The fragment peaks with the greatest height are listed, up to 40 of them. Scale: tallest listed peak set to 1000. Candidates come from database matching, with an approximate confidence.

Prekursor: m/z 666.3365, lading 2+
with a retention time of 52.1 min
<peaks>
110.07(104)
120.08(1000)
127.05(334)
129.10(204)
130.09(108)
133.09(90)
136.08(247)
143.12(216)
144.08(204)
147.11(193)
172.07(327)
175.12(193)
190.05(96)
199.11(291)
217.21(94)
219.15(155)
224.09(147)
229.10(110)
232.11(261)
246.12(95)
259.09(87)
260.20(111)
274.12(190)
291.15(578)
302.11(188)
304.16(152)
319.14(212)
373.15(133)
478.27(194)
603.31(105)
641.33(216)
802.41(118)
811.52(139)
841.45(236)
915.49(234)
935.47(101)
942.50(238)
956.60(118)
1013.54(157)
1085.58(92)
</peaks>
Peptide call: (cam)-NFATSLYSMIK
Match probability: 75%
Other contenders: anything else (confidence 25%)
Fragment ions:
- imm. F, 120.08
- y(1)-H2O, 129.10
- y(1)-NH3, 130.09
- imm. Y, 136.08
- a(1), 144.08
- y(1), 147.11
- b(1), 172.07
- y(2), 260.20
- a(2), 291.15
- b(2)-NH3, 302.11
- b(2), 319.14
- b(3)-NH3, 373.15
- y(4), 478.27
- y(5), 641.33
- y(7), 841.45
- y(8), 942.50
- y(9), 1013.54

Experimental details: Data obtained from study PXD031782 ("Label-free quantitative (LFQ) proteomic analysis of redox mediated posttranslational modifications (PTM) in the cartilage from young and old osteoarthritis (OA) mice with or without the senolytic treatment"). organism=Mus musculus. The sample: strain: C57BL/6; material: knee joint cartilage; health: osteoarthritis (anterior cruciate ligament transection). Digestion of the proteins employed trypsin. The mass spectrometer used for acquisition was Q Exactive HF.